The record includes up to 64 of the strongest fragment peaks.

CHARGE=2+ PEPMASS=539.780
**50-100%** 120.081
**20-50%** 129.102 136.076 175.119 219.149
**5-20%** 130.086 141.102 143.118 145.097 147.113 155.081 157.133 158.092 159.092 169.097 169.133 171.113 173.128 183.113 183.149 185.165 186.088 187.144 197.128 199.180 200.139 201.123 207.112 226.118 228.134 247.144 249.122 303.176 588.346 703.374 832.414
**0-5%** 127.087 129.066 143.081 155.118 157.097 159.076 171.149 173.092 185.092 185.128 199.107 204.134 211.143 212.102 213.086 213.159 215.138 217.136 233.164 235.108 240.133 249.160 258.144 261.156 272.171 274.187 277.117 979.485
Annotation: y_1 +R 175.119; y_2 +V 274.187; y_5 +NSL 588.346; y_6 +D 703.374; y_7 +E 832.414; y_8 +F 979.485; b_2 +VF 247.144; y_1-17 158.092; a_2 219.149; imm. F 120.081
Top candidate: VFEDNSLVR
Probability: 99%
Mods: none
Molecular formula: C47H75N13O16
Explained intensity: 37%
Bond coverage: 6 of 8
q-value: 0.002
Order not shown by the fragments: N5-L7

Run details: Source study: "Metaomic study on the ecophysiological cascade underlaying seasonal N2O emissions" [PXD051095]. The digestion used trypsin. Data were collected with HCD fragmentation on Q Exactive Plus.